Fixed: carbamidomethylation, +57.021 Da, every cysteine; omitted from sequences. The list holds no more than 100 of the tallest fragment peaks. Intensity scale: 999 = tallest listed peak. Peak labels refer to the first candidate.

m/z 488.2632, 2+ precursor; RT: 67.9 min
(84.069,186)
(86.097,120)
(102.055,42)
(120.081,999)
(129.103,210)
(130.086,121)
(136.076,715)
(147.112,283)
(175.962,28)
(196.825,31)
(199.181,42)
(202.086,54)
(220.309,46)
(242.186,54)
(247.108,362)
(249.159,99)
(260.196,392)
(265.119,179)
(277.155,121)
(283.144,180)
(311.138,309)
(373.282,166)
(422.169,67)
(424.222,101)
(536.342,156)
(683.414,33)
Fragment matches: 120.081 [imm(F)]; 136.076 [imm(Y)]; 260.196 [y2]; 311.138 [int(YF)]; 147.112 [y1]; 129.103 [y1-H2O]; 283.144 [int(YF-CO)]; 265.119 [a2]; 373.282 [y3]; 536.342 [y4]; 277.155 [int(YI)]; 130.086 [y1-NH3]; 86.097 [imm(L/I)]; 424.222 [int(FYI)]; 249.159 [int(YI-CO)]; 422.169 [b3-H2O]; 242.186 [y2-H2O]; 102.055 [a1]; 683.414 [y5]
Likeliest peptide: EYFYILK
Confidence: secure, 99%
PTMs: none
Formula: C50H70N8O12
Matched intensity: 85%
Backbone bonds with an ion: 5 of 6
Protein match: Capsular polysaccharide biosynthesis protein Cps4E (cps4E, A0A0H2UNI5)
Protein positions: 65-71
Species: Streptococcus pneumoniae

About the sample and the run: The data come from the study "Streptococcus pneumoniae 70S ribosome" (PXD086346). Species: Streptococcus pneumoniae TIGR4. The study checks for ribosomal protein bL27 and its N-terminal processing in purified 70S ribosomes of Streptococcus pneumoniae. Ribosomes from wild-type TIGR4 are compared with those from a TIGR4 mutant lacking the Prp protease, one run each. Recorded for this sample: strain: TIGR4; material: purified 70S ribosome; genotype: wild type; extract: in-gel trypsin digest, three gel slices. Proteins were digested with trypsin. Data were collected on Q Exactive HF.